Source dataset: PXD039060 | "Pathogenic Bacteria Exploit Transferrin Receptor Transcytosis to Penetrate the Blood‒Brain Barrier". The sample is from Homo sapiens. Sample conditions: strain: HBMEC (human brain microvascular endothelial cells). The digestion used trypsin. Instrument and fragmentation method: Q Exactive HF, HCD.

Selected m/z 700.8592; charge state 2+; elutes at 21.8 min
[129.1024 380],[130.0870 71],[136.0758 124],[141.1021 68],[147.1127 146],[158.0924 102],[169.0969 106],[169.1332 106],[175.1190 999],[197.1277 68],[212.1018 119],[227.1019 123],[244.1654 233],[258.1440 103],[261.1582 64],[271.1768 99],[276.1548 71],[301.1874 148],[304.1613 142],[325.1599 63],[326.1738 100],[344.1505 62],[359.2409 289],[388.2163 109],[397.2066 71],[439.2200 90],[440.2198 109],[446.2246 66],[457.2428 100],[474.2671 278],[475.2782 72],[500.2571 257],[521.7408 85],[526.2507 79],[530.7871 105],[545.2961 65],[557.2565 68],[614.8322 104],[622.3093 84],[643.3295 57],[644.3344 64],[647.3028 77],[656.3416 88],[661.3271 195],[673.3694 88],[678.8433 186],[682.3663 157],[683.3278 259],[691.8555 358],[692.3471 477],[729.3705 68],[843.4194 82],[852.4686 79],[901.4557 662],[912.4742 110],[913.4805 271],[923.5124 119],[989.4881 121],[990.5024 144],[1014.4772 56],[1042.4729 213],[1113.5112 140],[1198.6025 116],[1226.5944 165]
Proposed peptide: GTANRPMGAGEALR - confident, 99%
Elemental formula: C56H97N21O19S
Calculated mass: 1399.6990 Da
Precursor mass error: +3.4 ppm
Protein match: Interleukin enhancer-binding factor 3 (ILF3, Q12906)
Protein positions: 260-273
Observed mass: 1399.704 Da
Order taken from the database: G1-R5, P6-M7, G8-E11
Fragment assignments:
y1 175.12
y3 359.24
y7 673.37
y9 901.46
b5 500.26
b11 1042.47
b11^2 521.74
b12 1113.51
b12^2 557.26
b13 1226.59
y1-17 158.09
y2-17 271.18
y7-17 656.34
b3-18 212.10
a11 1014.48
a13 1198.60
p-18^2 691.86
p-17^2 692.35